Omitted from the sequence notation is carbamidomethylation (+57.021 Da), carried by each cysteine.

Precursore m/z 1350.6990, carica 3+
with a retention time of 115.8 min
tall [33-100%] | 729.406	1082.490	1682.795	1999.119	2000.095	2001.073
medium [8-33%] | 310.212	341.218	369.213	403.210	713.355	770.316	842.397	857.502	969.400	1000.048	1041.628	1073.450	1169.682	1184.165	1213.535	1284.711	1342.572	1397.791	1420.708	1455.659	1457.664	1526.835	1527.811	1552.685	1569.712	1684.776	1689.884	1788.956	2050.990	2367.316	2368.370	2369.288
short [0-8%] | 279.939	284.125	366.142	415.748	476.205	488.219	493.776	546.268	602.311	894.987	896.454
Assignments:
* 403.210 = y3
* 729.406 = y6
* 857.502 = y7
* 1041.628 = y9
* 1169.682 = y10
* 1284.711 = y11
* 1397.791 = y12
* 1526.835 = y13
* 1689.884 = y14
* 1788.956 = y15
* 894.987 = y15 2+
* 1999.119 = y17
* 1000.048 = y17 2+
* 2367.316 = y21
* 1184.165 = y21 2+
* 770.316 = b7
* 969.400 = b9
* 1082.490 = b10
* 1213.535 = b11
* 1342.572 = b12
* 1455.659 = b13
* 1569.712 = b14
* 1682.795 = b15
* 2050.990 = b19
* 476.205 = b9-H2O 2+
* 1552.685 = b14-NH3
* 310.212 = internal PIV
* 341.218 = internal LNL
* 369.213 = internal LPTG
* 488.219 = internal MELN
Likeliest peptide: HLEGMSDQAIMELNLPTGIPIVYELDQALKPTKPMR isolated at M+1 - firm, 98%
Elemental formula: C179H294N46O54S3
Intensity explained: 65%
Bond coverage: 19 of 35
Source protein: Phosphoglycerate mutase (JEQ12_008136, A0A835ZX50)
Order taken from the database: H1-D7, Q8-A9, P16-I19, P20-I21, A28-L29, P31-K33, P34-R36

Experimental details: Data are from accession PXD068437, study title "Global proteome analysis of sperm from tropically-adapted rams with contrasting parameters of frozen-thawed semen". The biological source of the sample is Ovis aries. Digestion enzyme: trypsin. What were the spectra measured on? Q Exactive Plus.